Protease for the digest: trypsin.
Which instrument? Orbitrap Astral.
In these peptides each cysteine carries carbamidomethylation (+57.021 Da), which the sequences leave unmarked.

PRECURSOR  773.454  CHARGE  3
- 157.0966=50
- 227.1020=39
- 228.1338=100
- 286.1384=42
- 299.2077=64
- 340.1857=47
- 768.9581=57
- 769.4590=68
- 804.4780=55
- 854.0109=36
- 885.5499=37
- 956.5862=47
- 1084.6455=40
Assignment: VGAVDAVVAPELLQAGALDLIKR, probability 0.90
Chemical formula: C104H180N28O31
Calculated mass: 2317.3369 Da
Intensity explained: 91%
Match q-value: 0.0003
Peak assignments:
* 228.1338 = b3
* 769.4590 = y14(2+) 13C
* 768.9581 = y14(2+)
* 804.4780 = y15(2+)
* 157.0966 = b2
* 340.1857 = internal PEL
* 956.5862 = y9
* 286.1384 = internal AVD
* 1084.6455 = y10
* 227.1020 = internal PE
* 885.5499 = y8
* 854.0109 = y16(2+)